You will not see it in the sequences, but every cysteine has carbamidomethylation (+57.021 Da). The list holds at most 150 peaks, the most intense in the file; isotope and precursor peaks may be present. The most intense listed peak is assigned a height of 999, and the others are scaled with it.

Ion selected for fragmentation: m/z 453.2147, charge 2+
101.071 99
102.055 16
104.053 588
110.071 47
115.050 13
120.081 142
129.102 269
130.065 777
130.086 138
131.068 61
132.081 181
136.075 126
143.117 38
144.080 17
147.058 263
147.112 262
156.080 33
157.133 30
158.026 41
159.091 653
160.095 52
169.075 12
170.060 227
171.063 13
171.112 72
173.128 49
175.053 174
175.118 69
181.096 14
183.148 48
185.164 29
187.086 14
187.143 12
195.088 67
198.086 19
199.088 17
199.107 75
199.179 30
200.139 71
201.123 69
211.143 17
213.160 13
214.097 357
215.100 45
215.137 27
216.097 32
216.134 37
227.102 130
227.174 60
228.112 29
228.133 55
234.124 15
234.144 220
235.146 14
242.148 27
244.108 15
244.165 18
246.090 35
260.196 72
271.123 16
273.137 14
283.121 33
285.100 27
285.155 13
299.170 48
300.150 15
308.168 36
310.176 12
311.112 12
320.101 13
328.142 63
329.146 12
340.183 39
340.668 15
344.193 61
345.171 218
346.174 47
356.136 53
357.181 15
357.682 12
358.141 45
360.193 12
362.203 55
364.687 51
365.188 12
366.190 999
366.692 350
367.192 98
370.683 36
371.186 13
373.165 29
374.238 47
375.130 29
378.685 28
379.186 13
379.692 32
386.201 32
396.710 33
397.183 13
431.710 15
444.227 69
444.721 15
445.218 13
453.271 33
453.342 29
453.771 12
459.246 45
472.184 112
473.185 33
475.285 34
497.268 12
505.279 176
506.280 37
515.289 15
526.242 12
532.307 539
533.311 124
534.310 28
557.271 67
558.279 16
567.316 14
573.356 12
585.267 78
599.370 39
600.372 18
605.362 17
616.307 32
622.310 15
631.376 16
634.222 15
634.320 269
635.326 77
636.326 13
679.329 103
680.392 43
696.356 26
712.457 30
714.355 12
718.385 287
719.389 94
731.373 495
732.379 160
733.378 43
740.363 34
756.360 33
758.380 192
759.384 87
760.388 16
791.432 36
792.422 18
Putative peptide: [Carbamyl]-MPEMNIK
Match confidence: confident
Molecular formula: C37H64N10O12S2
Calculated monoisotopic mass: 904.4147 Da
Bonds covered: 6 of 6
Fragment annotation:
* 147.11 = y1
* 260.20 = y2
* 374.24 = y3
* 505.28 = y4
* 634.32 = y5
* 731.37 = y6
* 366.19 = y6 2+
* 175.05 = b1
* 129.10 = y1-H2O
* 130.09 = y1-NH3
* 616.31 = y5-H2O
* 357.18 = y6-H2O 2+
* 147.06 = a1
* 244.11 = a2
* 358.14 = PEM internal
* 375.13 = EMN internal
* 472.18 = PEMN internal
* 585.27 = PEMNI internal
* 102.06 = imm. E
* 104.05 = imm. M
* 357.68 = y6-H2O 2+ iso1
* 366.69 = y6 2+ iso1
* 367.19 = y6 2+ iso2
* 473.19 = PEMN internal iso1
* 506.28 = y4 iso1
* 635.33 = y5 iso1
* 636.33 = y5 iso2
* 732.38 = y6 iso1
* 733.38 = y6 iso2

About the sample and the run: In terms of species, the sample is from Homo sapiens. Sample conditions: material: primary fallopian tube epithelial cells. The digestion used trypsin. MS2 fragmentation method: HCD.